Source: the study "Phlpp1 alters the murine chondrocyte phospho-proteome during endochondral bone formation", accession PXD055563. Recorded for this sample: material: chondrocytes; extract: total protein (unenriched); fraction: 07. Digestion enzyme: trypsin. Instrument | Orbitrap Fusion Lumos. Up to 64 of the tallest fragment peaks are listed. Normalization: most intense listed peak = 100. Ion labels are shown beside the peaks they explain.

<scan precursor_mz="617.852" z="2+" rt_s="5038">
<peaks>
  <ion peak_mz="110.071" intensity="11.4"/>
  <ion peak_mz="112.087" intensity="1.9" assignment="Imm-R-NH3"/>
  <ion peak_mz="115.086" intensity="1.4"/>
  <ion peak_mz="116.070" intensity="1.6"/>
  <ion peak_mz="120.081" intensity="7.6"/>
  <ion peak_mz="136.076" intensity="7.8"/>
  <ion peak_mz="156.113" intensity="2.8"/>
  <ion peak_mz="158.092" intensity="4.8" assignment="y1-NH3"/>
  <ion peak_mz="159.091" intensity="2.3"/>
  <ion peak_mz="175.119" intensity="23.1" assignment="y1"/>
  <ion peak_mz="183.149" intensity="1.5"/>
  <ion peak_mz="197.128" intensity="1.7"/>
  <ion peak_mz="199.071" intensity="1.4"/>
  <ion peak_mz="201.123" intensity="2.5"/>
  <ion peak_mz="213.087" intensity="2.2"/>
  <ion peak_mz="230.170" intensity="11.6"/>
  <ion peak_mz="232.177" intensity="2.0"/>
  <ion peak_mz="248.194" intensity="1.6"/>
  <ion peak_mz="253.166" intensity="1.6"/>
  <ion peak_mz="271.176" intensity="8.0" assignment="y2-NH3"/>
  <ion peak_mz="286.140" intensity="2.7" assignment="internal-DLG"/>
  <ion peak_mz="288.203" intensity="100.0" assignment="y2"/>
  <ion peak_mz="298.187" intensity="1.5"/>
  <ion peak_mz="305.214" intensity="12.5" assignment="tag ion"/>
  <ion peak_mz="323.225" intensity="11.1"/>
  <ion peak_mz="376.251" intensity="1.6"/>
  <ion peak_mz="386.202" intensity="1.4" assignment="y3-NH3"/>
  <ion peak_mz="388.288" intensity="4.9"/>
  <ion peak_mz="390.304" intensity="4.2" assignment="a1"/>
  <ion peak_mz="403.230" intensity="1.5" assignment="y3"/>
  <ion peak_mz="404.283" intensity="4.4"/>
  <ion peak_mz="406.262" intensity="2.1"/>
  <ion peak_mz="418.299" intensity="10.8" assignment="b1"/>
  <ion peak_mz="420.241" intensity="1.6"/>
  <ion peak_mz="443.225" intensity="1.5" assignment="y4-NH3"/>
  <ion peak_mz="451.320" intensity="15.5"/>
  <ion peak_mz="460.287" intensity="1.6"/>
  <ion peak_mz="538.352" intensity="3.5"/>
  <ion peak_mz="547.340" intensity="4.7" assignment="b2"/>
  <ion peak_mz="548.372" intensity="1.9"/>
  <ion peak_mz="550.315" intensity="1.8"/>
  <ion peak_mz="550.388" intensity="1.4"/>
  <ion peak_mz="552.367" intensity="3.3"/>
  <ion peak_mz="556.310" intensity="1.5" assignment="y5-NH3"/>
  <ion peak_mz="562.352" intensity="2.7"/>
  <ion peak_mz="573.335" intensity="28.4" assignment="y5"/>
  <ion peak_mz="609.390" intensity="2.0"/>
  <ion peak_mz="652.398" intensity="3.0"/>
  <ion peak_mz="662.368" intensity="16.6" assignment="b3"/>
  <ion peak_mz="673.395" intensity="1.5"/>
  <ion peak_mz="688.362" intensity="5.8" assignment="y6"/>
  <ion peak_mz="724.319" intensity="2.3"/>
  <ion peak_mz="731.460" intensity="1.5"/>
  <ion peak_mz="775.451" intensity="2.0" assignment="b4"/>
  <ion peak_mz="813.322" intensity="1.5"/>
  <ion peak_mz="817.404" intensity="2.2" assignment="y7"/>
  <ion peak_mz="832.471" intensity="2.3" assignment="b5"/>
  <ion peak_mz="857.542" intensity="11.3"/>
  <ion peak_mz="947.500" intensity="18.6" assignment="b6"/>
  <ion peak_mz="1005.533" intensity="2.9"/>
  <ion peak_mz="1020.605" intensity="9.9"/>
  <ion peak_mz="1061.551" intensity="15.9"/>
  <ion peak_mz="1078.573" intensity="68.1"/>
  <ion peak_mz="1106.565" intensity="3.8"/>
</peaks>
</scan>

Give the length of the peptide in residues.
8 residues in total.

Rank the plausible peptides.
[+304.2071]-LEDLGDLR (0.99)

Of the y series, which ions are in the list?
y1, y2, y3, y5, y6 and y7.

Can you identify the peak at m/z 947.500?
It is b6 at m/z 947.500: the first 6 residues (LEDLGD), charge 1+.

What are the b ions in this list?
b1, b2, b3, b4, b5 and b6.

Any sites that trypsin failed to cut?
The peptide contains none.